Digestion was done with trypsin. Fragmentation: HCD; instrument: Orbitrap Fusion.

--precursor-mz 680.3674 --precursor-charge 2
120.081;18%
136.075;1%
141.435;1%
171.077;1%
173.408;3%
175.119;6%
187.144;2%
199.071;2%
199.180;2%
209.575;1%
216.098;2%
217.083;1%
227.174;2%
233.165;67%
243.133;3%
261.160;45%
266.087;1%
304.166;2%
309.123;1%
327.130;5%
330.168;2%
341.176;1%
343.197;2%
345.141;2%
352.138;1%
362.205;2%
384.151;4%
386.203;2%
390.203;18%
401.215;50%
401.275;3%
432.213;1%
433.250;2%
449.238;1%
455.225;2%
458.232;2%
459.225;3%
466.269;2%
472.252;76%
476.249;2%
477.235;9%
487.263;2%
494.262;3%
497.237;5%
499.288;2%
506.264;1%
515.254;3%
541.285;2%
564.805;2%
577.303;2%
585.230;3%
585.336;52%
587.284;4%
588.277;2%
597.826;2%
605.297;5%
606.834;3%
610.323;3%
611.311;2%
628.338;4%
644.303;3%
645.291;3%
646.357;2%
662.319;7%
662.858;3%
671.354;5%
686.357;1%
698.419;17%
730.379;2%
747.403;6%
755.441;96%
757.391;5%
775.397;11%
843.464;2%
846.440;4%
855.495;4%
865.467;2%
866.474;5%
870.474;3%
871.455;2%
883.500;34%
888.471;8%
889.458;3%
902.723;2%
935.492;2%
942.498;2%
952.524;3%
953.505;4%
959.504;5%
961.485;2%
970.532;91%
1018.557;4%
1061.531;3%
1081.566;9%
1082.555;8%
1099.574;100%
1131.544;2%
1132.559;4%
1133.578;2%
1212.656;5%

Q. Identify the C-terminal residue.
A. It is arginine (R).

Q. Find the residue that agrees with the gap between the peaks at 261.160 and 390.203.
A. That is a gap of 129.043, so it matches glutamate (E) (residue mass 129.043).

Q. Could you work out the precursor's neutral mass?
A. Computed: 1358.720 Da. Method: (m/z − 1.00728) × 2.

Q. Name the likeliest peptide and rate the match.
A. FLESQGLIAPER
Estimated probability: 0.99

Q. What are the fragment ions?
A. 120.081: F immonium, 175.119: y1, 199.071: int ES-H2O, 199.180: int LI-CO, 216.098: int SQ, 217.083: int ES, 227.174: int LI, 233.165: a2, 243.133: int LE, 261.160: b2, 327.130: int ESQ-H2O, 330.168: int LES, 345.141: int ESQ, 362.205: a3, 386.203: int SQGL, 390.203: b3, 401.215: y3, 433.250: y8-H2O++, 449.238: a4, 455.225: y4-NH3, 459.225: b4-H2O, 472.252: y4, 477.235: b4, 541.285: y10-H2O++, 585.336: y5, 587.284: b5-H2O, 597.826: y11-H2O++, 605.297: b5, 606.834: y11++, 644.303: b6-H2O, 645.291: b6-NH3, 662.319: b6, 698.419: y6, 747.403: a7, 755.441: y7, 757.391: b7-H2O, 775.397: b7, 866.474: y8-NH3, 870.474: b8-H2O, 871.455: b8-NH3, 883.500: y8, 942.498: b9-NH3, 952.524: y9-H2O, 953.505: y9-NH3, 970.532: y9, 1081.566: y10-H2O, 1082.555: y10-NH3, 1099.574: y10, 1212.656: y11

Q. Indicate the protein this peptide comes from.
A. MerR family regulatory protein (FEAC_03430, A0A0D8FXU3), residues 19 to 30.

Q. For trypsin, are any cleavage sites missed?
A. Count: 0.

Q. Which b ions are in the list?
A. b2, b3, b4, b5, b6 and b7.

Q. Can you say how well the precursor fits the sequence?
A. Since the calculated m/z is 680.3670, the error works out to +0.6 ppm.